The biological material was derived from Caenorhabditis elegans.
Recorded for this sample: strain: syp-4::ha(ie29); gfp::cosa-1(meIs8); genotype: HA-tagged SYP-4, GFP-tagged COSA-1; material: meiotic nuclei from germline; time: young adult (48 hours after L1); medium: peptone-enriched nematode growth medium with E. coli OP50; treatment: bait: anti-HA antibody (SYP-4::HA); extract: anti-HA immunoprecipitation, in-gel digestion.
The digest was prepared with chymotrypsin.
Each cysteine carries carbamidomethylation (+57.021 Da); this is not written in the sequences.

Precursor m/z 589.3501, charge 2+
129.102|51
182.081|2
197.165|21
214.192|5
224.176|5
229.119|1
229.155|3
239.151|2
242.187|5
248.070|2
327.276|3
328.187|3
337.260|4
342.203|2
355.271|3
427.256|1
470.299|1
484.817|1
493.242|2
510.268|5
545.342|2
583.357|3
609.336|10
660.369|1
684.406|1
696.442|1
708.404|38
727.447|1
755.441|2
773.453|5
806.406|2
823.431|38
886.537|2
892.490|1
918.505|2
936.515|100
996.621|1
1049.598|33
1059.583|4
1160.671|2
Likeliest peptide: KILDVVRTAY (99%)
Mods: none
Molecular formula: C54H92N14O15
Monoisotopic mass: 1176.6867 Da
Precursor mass error: -0.9 ppm
Matched intensity: 72%
Backbone bonds with an ion: 7 of 9
Neutral mass: 1176.686 Da
Order not fixed by the main ion series: R7-A9
Explained peaks: y1+ 182.081, y4+ 510.268, y5+ 609.336, y6+ 708.404, y7+ 823.431, y8+ 936.515, y9+ 1049.598, b2+ 242.187, b3+ 355.271, b4+ 470.299, b9+ 996.621, y4-NH3+ 493.242, y7-NH3+ 806.406, y8-H2O+ 918.505, b2-H2O+ 224.176, b3-H2O+ 337.260, a2+ 214.192, a3+ 327.276, int LD 229.119, int LDV 328.187, int ILD 342.203, int LDVV 427.256